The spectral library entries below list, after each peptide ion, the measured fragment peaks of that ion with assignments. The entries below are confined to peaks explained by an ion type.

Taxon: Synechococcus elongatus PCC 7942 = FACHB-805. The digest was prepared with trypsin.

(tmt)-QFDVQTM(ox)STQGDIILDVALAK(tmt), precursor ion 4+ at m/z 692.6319
120.081 327 F immonium
171.113 71 int. VA
201.123 84 int. DI-CO
212.103 76 int. QT-H2O
229.118 90 int. DI
230.113 68 int. QT
230.170 726 cleaved tag
286.140 85 int. GDI
301.114 102 int. QGD
342.203 98 int. DII
358.229 137 b_1
376.276 947 y_1
447.313 999 y_2
560.397 478 y_3
620.324 457 b_3
631.434 375 y_4
719.391 349 b_4
730.502 68 y_5
819.451 73 a_5
845.533 92 y_6
847.451 363 b_5
930.487 90 b_6-H2O
948.498 177 b_6
1031.533 104 b_7-CH4SO
1095.535 142 b_7
Certainty: secure